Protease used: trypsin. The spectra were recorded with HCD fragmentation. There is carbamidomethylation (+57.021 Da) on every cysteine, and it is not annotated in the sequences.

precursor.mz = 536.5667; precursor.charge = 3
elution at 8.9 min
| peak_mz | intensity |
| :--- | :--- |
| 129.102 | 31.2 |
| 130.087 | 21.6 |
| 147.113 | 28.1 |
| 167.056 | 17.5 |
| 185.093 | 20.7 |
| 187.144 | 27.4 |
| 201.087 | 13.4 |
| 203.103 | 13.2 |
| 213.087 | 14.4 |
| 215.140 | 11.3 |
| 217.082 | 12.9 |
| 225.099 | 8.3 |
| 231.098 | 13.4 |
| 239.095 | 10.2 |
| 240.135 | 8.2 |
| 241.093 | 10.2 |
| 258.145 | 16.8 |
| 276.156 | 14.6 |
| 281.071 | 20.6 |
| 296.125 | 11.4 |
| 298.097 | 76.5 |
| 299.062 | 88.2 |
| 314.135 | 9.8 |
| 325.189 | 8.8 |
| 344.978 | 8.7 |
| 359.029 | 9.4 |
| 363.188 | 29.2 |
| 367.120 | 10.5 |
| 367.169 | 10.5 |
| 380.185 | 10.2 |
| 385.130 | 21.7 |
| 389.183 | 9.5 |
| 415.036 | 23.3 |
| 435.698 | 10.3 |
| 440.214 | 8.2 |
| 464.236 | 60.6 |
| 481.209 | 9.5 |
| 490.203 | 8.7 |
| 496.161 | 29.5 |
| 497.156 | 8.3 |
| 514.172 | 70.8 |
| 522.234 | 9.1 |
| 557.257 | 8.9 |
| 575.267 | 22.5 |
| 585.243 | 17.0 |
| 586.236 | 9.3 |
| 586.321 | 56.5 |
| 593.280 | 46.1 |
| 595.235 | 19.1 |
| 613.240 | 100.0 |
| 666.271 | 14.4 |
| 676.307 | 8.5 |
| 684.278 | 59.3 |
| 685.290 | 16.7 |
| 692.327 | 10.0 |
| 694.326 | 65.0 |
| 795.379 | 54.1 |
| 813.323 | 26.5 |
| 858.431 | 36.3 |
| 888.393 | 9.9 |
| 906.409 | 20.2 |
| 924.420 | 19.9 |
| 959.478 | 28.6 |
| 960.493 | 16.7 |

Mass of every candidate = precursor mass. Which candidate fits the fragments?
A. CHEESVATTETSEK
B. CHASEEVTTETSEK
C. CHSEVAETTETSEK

Answer: C (CHSEVAETTETSEK). The b and y ions that match come to 9 for A, 9 for B and 14 for C.

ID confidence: 99%
Fragment ions: 147.113 [y(1)+]; 276.156 [y(2)+]; 363.188 [y(3)+]; 464.236 [y(4)+]; 593.280 [y(5)+]; 694.326 [y(6)+]; 795.379 [y(7)+]; 924.420 [y(8)+]; 298.097 [b(2)+]; 385.130 [b(3)+]; 514.172 [b(4)+]; 613.240 [b(5)+]; 684.278 [b(6)+]; 813.323 [b(7)+]; 129.102 [y(1)-H2O+]; 130.087 [y(1)-NH3+]; 258.145 [y(2)-H2O+]; 575.267 [y(5)-H2O+]; 389.183 [y(7)-H2O++]; 906.409 [y(8)-H2O+]; 367.120 [b(3)-H2O+]; 496.161 [b(4)-H2O+]; 595.235 [b(5)-H2O+]; 666.271 [b(6)-H2O+]; 585.243 [a(5)+]; 185.093 [internal-TT-H2O]; 201.087 [internal-AE]; 203.103 [internal-TT]; 213.087 [internal-ET-H2O]; 217.082 [internal-SE]; 225.099 [internal-HS]; 231.098 [internal-ET]